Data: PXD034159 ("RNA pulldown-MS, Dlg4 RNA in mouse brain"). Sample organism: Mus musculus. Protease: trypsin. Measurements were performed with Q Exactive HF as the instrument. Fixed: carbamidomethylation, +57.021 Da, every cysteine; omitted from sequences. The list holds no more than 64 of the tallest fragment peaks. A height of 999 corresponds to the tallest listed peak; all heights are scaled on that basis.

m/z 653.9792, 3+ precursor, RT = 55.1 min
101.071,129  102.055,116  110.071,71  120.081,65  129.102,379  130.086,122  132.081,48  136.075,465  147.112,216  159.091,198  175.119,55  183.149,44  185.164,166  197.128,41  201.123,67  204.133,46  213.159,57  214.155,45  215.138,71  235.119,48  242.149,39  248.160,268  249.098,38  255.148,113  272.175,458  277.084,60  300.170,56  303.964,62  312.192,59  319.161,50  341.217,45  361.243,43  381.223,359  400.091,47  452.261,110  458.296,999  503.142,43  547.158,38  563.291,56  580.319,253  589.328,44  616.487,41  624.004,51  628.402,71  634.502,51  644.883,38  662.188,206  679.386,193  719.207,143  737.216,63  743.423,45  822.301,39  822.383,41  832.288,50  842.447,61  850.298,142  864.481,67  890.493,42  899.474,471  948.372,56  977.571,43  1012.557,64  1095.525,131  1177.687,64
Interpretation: WIQDEM[Oxidation]ELGYVQAPHK
Confidence in the match: 99%
Lower-ranked matches: nothing close
Mods: oxidation on M6 | Molecular formula: C88H130N22O27S | Share of listed intensity explained: 51% | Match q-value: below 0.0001 | Observed mass: 1958.916 Da | Stretches of unproven order: W1-I2, Q3-E7, P14-H15
Interpreted peaks:
- 147.112: y1
- 381.223: y3
- 452.261: y4
- 580.319: y5
- 679.386: y6
- 842.447: y7
- 899.474: y8
- 1012.557: y9
- 300.170: b2
- 948.372: b7
- 129.102: y1-H2O
- 130.086: y1-NH3
- 563.291: y5-NH3
- 272.175: a2
- 214.155: internal IQ-CO
- 235.119: internal PH
- 242.149: internal IQ
- 277.084: internal EM[Oxidation]
- 101.071: immonium Q
- 102.055: immonium E
- 110.071: immonium H
- 136.075: immonium Y
- 159.091: immonium W